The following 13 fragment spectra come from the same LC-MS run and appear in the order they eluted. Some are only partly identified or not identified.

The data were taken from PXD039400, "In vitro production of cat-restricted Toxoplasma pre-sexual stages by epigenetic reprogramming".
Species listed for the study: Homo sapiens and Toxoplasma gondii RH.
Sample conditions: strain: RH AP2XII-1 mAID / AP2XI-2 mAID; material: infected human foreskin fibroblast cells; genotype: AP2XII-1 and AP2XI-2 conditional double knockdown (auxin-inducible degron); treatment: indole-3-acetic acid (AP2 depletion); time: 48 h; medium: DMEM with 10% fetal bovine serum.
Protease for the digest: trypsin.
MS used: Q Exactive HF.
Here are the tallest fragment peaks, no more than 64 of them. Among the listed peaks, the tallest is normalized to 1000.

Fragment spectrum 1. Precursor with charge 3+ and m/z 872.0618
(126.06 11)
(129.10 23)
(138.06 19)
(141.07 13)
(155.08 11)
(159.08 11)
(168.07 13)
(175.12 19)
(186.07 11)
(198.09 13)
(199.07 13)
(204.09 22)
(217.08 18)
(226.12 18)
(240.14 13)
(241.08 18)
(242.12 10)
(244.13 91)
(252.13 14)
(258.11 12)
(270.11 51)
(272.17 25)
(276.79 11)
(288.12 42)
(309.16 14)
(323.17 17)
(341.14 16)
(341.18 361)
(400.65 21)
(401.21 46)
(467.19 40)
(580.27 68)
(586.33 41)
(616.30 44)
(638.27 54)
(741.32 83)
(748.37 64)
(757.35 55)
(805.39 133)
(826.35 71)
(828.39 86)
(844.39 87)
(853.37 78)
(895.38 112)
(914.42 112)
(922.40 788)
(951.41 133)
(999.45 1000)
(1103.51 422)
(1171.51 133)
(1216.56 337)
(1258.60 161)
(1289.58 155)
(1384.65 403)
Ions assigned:
1103.51: y_9
1289.58: y_11
922.40: y_17++
999.45: y_19++
159.08: b_2
288.12: b_3
401.21: b_4
616.30: b_6
129.10: y_1-H2O
141.07: b_2-H2O
270.11: b_3-H2O
155.08: int PG
199.07: int SE-H2O
217.08: int SE
226.12: int QP
242.12: int PGS
252.13: int PGP
309.16: int GPPG
Match: ASEISQPGPPGSTDADQGNENEREK picked at isotope +1
How sure: 90%
Could also be: -
Protein's organism: Toxoplasma gondii

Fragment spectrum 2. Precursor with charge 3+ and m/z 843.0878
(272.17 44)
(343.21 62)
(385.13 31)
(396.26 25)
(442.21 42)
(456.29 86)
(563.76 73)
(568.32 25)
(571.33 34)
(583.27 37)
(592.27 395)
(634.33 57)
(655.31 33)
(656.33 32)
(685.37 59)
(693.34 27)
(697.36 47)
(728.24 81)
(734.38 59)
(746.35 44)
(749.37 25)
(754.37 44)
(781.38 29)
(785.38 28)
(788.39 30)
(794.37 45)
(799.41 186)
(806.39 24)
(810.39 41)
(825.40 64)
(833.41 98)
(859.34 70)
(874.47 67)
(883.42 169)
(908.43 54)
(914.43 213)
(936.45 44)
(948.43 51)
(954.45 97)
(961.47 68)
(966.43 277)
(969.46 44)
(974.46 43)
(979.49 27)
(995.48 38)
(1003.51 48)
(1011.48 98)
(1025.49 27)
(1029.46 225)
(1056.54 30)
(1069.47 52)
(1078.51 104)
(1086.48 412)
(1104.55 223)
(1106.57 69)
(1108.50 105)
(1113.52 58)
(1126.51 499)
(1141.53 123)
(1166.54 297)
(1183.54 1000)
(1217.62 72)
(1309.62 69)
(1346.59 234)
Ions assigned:
874.47: y_9
1003.51: y_10
1104.55: y_11
1217.62: y_12
1106.57: y_23++
746.35: b_8
1141.53: b_13
1309.62: b_15
655.31: b_15++
785.38: y_17-NH3++
833.41: y_18-H2O++
1025.49: b_22-H2O++
Match: GGAETSSRPPGGSPAITESEQAAVAAK picked at isotope +1
How sure: 90%
Could also be: -
Protein's organism: Toxoplasma gondii

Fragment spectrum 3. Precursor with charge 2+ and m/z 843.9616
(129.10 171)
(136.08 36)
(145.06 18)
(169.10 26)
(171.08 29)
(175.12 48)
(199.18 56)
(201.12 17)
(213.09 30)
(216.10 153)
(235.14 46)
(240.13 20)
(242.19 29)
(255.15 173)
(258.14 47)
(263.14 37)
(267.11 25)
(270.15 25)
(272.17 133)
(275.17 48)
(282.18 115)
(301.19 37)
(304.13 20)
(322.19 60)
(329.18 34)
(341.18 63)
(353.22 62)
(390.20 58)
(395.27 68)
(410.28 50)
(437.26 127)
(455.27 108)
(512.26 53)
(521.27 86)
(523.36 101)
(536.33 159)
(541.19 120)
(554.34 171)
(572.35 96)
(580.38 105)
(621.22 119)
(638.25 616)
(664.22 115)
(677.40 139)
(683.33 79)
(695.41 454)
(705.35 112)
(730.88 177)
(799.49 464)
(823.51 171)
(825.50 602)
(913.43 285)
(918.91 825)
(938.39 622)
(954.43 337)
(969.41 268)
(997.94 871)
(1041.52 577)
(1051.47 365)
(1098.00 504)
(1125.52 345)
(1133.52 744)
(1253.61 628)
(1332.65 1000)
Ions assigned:
275.17: y_2
390.20: y_3
541.19: y_4
638.25: y_5
938.39: y_8
1051.47: y_9
1332.65: y_12
730.88: y_13++
523.36: b_5
129.10: y_1-H2O
258.14: y_2-NH3
621.22: y_5-NH3
395.27: b_8-NH3++
199.18: a_2
282.18: int PAL
341.18: int KDP
410.28: int IKPA
580.38: int PALIGK
Match: IIKPALIGKDPC(+47.98)DQK
How sure: 90%
Could also be: -
Protein's organism: Toxoplasma gondii

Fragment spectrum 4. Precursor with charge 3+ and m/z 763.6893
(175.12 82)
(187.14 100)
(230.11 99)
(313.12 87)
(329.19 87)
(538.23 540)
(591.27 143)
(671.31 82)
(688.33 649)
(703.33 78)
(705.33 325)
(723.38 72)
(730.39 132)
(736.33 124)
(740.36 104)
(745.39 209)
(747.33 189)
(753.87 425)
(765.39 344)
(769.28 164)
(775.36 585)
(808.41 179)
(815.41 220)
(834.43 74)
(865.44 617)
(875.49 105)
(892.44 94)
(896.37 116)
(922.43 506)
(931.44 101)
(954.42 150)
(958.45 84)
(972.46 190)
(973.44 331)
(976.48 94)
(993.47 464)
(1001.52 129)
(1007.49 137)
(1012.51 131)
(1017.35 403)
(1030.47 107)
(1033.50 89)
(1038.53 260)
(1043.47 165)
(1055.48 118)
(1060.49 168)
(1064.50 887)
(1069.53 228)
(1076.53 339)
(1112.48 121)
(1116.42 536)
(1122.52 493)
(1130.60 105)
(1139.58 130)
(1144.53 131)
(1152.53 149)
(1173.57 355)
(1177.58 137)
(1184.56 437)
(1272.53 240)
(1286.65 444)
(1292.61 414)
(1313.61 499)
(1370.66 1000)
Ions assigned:
175.12: y_1
591.27: y_5
688.33: y_6
775.36: y_7
922.43: y_8
993.47: y_9
1064.50: y_10
1177.58: y_11
1292.61: y_12
973.44: y_18++
230.11: b_3
1144.53: precursor++
Match: SAALSEADNHDIAAFSPGTEER picked at isotope +1
How sure: 99%
Could also be: -

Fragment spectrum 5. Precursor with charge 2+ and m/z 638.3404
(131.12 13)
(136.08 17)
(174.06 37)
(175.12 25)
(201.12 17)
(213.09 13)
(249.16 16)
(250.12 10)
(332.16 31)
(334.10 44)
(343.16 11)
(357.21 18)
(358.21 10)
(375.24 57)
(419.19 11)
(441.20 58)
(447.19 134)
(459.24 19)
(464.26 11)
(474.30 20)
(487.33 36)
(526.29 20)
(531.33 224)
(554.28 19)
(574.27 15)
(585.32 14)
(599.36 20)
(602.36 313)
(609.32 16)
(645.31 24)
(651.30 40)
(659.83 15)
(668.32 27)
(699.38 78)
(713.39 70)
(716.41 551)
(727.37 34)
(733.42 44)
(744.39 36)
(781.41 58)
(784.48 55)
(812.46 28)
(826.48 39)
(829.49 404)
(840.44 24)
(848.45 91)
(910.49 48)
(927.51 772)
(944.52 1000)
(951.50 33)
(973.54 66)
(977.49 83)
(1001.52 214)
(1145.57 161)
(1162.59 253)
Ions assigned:
175.12: y_1
375.24: y_3
474.30: y_4
531.33: y_5
602.36: y_6
716.41: y_7
829.49: y_8
944.52: y_9
1162.59: y_10
332.16: b_2
447.19: b_3
358.21: y_3-NH3
699.38: y_7-NH3
812.46: y_8-NH3
1145.57: y_10-NH3
419.19: a_3
201.12: int VT
334.10: int W(+31.99)D
343.16: int DLN
357.21: int GVTV
Match: LW(+31.99)DLNAGVTVR
How sure: 90%
Could also be: -
Protein's organism: Toxoplasma gondii

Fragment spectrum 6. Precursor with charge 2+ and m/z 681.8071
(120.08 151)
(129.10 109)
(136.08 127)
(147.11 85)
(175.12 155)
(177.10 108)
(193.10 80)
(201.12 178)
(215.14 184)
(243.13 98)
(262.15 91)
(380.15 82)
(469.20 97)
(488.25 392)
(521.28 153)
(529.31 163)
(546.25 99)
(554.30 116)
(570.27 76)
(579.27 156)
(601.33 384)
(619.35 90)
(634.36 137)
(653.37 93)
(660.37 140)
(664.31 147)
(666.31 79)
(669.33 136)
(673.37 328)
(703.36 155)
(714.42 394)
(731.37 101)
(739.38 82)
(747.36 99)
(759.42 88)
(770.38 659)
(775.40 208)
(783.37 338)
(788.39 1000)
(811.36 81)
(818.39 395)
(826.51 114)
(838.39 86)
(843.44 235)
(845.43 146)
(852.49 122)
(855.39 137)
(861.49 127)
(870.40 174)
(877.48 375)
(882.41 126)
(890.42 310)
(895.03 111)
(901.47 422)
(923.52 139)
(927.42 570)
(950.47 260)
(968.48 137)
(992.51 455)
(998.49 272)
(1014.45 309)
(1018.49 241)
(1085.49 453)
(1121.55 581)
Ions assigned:
175.12: y_1
579.27: y_4
783.37: y_6
870.40: y_7
927.42: y_8
1085.49: y_10
120.08: imm. F
Match: EFGTGSGFMC(+57.02)IR picked at isotope +1
How sure: 90%
Could also be: -

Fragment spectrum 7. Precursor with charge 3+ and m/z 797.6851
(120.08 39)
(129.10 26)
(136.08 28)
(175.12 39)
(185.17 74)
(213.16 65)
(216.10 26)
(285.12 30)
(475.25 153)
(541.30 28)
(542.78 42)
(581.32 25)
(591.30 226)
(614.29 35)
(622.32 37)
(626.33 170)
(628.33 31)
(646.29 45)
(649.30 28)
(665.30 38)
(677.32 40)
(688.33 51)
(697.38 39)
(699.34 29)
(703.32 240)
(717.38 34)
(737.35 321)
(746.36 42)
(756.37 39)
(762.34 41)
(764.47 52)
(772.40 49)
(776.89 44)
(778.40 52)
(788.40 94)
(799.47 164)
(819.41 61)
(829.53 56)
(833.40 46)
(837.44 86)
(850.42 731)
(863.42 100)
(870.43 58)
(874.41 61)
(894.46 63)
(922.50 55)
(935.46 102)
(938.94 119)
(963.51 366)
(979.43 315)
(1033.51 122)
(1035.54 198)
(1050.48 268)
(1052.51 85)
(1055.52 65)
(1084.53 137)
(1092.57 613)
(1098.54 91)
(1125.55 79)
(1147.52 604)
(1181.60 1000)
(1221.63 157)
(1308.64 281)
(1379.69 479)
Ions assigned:
175.12: y_1
646.29: y_6
703.32: y_7
979.43: y_9
1050.48: y_10
1147.52: y_11
120.08: imm. F
136.08: imm. Y
Match: NFSNFGYGNQNPAEFGGPMGER picked at isotope +1
How sure: 70%
Could also be: -

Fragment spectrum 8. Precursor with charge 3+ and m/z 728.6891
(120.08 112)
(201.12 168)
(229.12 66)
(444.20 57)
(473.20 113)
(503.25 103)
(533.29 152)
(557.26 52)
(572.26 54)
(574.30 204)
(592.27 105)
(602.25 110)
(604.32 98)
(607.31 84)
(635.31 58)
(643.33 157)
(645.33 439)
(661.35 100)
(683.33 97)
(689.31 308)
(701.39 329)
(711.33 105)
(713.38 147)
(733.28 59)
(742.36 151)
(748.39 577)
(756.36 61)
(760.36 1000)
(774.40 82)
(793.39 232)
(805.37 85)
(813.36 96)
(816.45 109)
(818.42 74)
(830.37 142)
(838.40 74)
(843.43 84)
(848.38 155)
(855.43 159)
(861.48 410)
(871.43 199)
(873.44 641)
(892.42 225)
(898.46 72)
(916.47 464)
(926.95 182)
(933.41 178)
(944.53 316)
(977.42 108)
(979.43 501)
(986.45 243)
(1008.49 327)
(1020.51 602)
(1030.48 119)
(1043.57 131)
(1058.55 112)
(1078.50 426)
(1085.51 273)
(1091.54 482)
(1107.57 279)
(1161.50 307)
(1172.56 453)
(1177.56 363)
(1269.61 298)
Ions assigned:
533.29: y_5
661.35: y_6
748.39: y_7
861.48: y_8
1008.49: y_9
1107.57: y_10
229.12: b_2
848.38: b_8
977.42: b_9
1043.57: y_10-CH4SO
830.37: b_8-H2O
201.12: a_2
120.08: imm. F
Match: DIFTGDQAEVVM(+15.99)ISQSGIEK picked at isotope +1
How sure: 90%
Could also be: -

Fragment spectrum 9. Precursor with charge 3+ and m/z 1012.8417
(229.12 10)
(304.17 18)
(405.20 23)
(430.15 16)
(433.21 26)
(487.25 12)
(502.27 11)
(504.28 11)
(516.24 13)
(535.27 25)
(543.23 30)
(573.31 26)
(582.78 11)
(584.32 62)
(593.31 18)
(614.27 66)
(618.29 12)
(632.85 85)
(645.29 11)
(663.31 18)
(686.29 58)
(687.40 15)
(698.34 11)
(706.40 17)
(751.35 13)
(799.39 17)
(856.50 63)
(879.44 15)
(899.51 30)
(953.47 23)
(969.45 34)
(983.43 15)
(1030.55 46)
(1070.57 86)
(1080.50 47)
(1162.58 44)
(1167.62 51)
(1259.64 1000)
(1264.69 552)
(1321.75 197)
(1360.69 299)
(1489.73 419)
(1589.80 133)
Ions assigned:
1070.57: y_9
584.32: y_10++
1264.69: y_11
632.85: y_11++
1360.69: y_24++
751.35: b_6
582.78: b_10-H2O++
618.29: b_11-H2O++
Match: WQALHDTTQTAC(+57.02)PFLPPPMQQAVQLR picked at isotope +2
How sure: 60%
Could also be: -

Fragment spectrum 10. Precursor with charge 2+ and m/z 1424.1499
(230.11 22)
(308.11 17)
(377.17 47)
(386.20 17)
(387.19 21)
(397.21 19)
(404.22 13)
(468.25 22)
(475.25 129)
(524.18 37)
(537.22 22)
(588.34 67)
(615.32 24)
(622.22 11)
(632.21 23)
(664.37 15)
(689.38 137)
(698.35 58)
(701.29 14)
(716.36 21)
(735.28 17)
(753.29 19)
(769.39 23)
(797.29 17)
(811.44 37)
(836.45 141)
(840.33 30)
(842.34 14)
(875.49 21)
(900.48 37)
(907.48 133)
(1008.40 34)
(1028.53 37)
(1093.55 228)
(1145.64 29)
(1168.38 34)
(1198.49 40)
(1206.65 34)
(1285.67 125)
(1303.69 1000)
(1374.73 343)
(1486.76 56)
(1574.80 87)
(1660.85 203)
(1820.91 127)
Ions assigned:
404.22: y_3
475.25: y_4
588.34: y_5
689.38: y_6
836.45: y_7
907.48: y_8
1093.55: y_10
1206.65: y_11
1303.69: y_12
1374.73: y_13
1660.85: y_16
1820.91: y_17
230.11: b_2
537.22: b_4
753.29: b_6
840.33: b_7
386.20: y_3-H2O
387.19: y_3-NH3
1285.67: y_12-H2O
735.28: b_6-H2O
1008.40: b_8-H2O
308.11: int FC(+57.02)
397.21: int PLGE
468.25: int PLGEA
524.18: int FC(+57.02)TD
615.32: int PLGEAF
Match: TQFC(+57.02)TDSWC(+57.02)SAQAPLGEAFTIAQEK picked at isotope +1
How sure: 98%
Could also be: -
Protein's organism: Toxoplasma gondii

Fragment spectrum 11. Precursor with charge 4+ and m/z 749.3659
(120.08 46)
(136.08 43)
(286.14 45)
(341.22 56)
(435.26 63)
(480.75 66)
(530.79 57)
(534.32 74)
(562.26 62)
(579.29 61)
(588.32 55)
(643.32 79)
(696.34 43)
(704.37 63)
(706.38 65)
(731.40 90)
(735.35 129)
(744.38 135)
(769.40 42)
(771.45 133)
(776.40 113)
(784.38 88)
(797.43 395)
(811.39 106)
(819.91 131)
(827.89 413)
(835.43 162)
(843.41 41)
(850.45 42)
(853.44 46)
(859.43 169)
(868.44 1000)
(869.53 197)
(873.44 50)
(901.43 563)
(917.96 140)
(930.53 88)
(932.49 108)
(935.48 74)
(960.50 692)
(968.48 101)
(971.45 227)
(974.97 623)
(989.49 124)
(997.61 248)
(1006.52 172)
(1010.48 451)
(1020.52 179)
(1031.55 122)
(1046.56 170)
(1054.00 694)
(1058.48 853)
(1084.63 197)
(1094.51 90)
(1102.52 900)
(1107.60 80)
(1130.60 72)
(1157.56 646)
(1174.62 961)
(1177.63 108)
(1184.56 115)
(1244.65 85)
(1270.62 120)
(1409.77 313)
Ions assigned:
784.38: y_14++
827.89: y_15++
901.43: y_16++
974.97: y_17++
1010.48: y_18++
1054.00: y_19++
1102.52: y_20++
735.35: y_20+++
643.32: b_6
120.08: imm. F
Match: GEETLLFPSAFFSSSSERPLPGHESER picked at isotope +1
How sure: 90%
Could also be: -
Protein's organism: Toxoplasma gondii

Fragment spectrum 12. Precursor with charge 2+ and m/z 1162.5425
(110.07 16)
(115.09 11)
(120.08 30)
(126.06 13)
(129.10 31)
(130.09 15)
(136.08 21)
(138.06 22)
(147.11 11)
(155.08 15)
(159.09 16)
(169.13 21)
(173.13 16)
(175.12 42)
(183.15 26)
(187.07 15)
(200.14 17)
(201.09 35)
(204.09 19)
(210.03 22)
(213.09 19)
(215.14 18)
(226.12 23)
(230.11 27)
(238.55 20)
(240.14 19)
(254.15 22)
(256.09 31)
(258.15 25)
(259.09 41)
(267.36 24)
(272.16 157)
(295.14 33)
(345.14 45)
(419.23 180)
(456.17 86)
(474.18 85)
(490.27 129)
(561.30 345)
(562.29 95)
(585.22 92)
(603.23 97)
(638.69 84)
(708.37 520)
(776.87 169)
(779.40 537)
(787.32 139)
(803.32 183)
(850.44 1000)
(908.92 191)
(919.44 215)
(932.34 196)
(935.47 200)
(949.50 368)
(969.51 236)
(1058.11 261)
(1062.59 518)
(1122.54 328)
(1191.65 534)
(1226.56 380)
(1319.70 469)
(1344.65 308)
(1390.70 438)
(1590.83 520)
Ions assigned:
147.11: y_1
419.23: y_4
490.27: y_5
561.30: y_6
708.37: y_7
779.40: y_8
850.44: y_9
949.50: y_10
1062.59: y_11
1191.65: y_12
1319.70: y_13
1590.83: y_16
345.14: b_4
474.18: b_5
603.23: b_6
803.32: b_8
932.34: b_9
129.10: y_1-H2O
130.09: y_1-NH3
258.15: y_2-NH3
256.09: b_3-H2O
456.17: b_5-H2O
585.22: b_6-H2O
201.09: int AE
230.11: int TGA
259.09: int EE
120.08: imm. F
Match: DTGAEEEAEAQEIVAAFAASGQK picked at isotope +2
How sure: 99%
Could also be: -

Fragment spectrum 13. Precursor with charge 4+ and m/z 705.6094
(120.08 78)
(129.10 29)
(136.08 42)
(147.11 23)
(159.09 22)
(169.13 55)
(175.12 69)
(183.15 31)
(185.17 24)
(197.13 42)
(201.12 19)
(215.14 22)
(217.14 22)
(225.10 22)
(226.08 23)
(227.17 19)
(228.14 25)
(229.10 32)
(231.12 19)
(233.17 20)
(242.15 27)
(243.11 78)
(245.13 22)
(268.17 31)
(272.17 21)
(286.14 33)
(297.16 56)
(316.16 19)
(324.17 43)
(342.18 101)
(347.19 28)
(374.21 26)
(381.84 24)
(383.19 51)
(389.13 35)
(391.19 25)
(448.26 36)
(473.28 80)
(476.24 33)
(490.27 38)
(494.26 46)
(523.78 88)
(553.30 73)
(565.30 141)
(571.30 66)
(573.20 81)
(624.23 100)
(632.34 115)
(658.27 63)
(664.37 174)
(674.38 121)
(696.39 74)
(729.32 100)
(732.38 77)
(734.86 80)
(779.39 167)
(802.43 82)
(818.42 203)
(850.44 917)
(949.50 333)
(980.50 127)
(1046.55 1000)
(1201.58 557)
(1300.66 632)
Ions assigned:
147.11: y_1
347.19: y_3
494.26: y_4
565.30: y_5
664.37: y_6
779.39: y_7
850.44: y_8
949.50: y_9
1046.55: y_10
523.78: y_10++
243.11: b_2
342.18: b_3
129.10: y_1-H2O
225.10: b_2-H2O
226.08: b_2-NH3
324.17: b_3-H2O
169.13: int VP-CO
197.13: int VP
228.14: int GAV
229.10: int MP
231.12: int VM
268.17: int PVA
286.14: int VAD
383.19: int PVAD
473.28: int VPIY
553.30: int PVADVA
732.38: int PIYVVC(+57.02)
120.08: imm. F
136.08: imm. Y
Match: QNVPIYVVC(+57.02)HGFGAVMPVADVAFAEK picked at isotope +1
How sure: 90%
Could also be: -
Protein's organism: Toxoplasma gondii